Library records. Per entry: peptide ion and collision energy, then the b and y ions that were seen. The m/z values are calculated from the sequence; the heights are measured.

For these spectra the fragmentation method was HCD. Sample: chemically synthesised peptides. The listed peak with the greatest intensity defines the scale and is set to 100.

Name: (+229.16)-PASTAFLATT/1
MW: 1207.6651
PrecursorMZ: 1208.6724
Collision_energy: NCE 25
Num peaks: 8
398.260 14 b2
485.292 12 b3
586.340 21 b4
657.377 45 b5
804.445 70 b6
917.529 100 b7
988.567 95 b8
1089.614 60 b9

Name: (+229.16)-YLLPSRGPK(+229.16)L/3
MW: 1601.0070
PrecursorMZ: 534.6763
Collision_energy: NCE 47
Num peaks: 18
293.710 2 y3^2+
393.234 85 b1
400.271 2 y5^2+
480.297 6 b6^2+
489.360 12 y2
492.314 12 y7^2+
506.318 100 b2
508.808 1 b7^2+
548.856 8 y8^2+
586.413 17 y3
605.398 6 y9^2+
619.402 56 b3
643.434 31 y4
803.486 3 b5
983.620 10 y7
1096.704 3 y8
1113.662 1 b8
1209.788 2 y9

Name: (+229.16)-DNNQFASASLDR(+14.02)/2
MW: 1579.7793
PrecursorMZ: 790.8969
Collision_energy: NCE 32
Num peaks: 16
189.135 100 y1
345.197 28 b1
459.240 12 b2
573.283 11 b3
662.347 9 y6
701.342 23 b4
733.384 13 y7
848.410 16 b5
880.452 10 y8
919.447 17 b6
1006.479 9 b7
1008.511 8 y9
1077.516 6 b8
1122.554 6 y10
1236.597 13 y11
1392.659 26 b11

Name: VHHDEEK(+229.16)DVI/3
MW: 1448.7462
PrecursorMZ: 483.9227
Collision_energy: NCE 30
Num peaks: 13
132.102 18 y1
231.170 7 y2
237.135 19 b2
245.114 1 b4^2+
309.635 7 b5^2+
374.156 4 b6^2+
374.194 7 b3
489.220 4 b4
552.785 16 b7^2+
607.317 3 y8^2+
610.299 100 b8^2+
659.833 25 b9^2+
675.846 3 y9^2+

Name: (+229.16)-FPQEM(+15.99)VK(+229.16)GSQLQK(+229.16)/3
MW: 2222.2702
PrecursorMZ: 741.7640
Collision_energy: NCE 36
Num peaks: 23
376.276 33 y1
377.239 100 b1
474.291 2 b2
504.334 19 y2
602.350 6 b3
617.418 15 y3
623.898 19 y7^2+
667.881 6 b7^2+
673.432 10 y8^2+
731.393 15 b4
745.477 10 y4
746.950 6 y9^2+
803.937 2 b10^2+
811.471 4 y10^2+
832.509 8 y5
860.479 10 b11^2+
875.500 2 y11^2+
889.530 33 y6
924.027 46 y12^2+
977.496 2 b6
1246.788 4 y7
1847.046 4 y12
1848.009 2 b12

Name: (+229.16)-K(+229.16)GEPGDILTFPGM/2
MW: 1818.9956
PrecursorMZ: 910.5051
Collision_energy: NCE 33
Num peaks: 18
150.058 1 y1
207.080 5 y2
304.133 100 y3
451.201 20 y4
521.800 86 b6^2+
578.342 43 b7^2+
587.428 6 b1
634.884 56 b8^2+
644.450 1 b2
685.408 58 b9^2+
758.942 13 b10^2+
773.492 15 b3
835.980 1 b12^2+
1042.593 14 b6
1155.677 6 b7
1268.761 7 b8
1369.809 6 b9
1516.878 5 b10

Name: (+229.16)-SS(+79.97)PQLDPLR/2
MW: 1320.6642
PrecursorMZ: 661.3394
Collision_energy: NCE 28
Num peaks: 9
175.119 12 y1
317.202 3 b1
385.256 100 y3
484.201 15 b2
500.283 3 y4
613.367 3 y5
709.312 2 b4
838.478 26 y7
937.423 26 b6

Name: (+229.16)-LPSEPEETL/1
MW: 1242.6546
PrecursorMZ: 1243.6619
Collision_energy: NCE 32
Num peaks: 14
132.102 1 y1
233.150 2 y2
343.254 100 b1
362.192 2 y3
440.307 7 b2
527.339 16 b3
588.288 45 y5
656.382 86 b4
717.330 2 y6
753.434 3 b5
882.477 12 b6
901.415 33 y8
1011.520 14 b7
1112.567 7 b8